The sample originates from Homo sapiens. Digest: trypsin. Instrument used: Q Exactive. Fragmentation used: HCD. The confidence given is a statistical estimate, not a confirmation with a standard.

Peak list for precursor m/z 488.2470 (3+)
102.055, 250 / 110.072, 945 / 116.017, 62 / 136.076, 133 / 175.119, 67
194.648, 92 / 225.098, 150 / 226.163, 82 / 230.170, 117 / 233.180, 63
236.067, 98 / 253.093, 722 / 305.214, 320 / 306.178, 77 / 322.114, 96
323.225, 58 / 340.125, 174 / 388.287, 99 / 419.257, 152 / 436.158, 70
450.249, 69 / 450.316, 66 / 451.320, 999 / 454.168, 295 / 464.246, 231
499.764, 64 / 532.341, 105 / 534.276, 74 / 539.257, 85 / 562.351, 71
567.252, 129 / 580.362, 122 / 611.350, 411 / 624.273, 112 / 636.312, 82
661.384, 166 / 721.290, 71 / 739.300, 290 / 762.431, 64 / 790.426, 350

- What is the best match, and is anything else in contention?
  DHSGGIGDIC(+57.02)K(+304.21) - 99%

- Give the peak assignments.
  110.07 is imm H, 225.10 is a_2, 226.16 is y_1^2, 253.09 is b_2, 305.21 is cleaved tag, 306.18 is y_2^2, 322.11 is b_3-H2O, 340.13 is b_3, 436.16 is b_5-H2O, 451.32 is y_1, 454.17 is b_5, 539.26 is a_6, 567.25 is b_6, 611.35 is y_2, 624.27 is b_7, 721.29 is b_8-H2O, 739.30 is b_8